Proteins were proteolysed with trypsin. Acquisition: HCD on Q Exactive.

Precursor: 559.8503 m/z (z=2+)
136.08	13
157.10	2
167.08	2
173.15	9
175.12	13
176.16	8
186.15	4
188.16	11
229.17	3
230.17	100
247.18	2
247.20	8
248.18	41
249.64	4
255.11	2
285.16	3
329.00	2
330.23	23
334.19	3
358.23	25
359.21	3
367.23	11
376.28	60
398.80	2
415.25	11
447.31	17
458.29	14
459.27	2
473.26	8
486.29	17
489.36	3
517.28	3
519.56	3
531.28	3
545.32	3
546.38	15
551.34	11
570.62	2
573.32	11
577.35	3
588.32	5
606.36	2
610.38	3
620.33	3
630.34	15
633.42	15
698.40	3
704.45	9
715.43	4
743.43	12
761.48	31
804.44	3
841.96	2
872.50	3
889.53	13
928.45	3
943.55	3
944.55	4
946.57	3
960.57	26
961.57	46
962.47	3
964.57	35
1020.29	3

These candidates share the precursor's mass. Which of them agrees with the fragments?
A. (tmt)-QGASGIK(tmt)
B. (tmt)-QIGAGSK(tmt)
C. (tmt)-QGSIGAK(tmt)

A; (tmt)-QGASGIK(tmt).

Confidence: secure
Marked peaks: 230.17 (intact tag), 330.23 (a1), 358.23 (b1), 376.28 (y1), 415.25 (b2), 458.29 (a3), 486.29 (b3), 489.36 (y2), 546.38 (y3), 551.34 (p-NH3 2+), 573.32 (b4), 630.34 (b5), 633.42 (y4), 704.45 (y5), 715.43 (a6), 743.43 (b6), 761.48 (y6)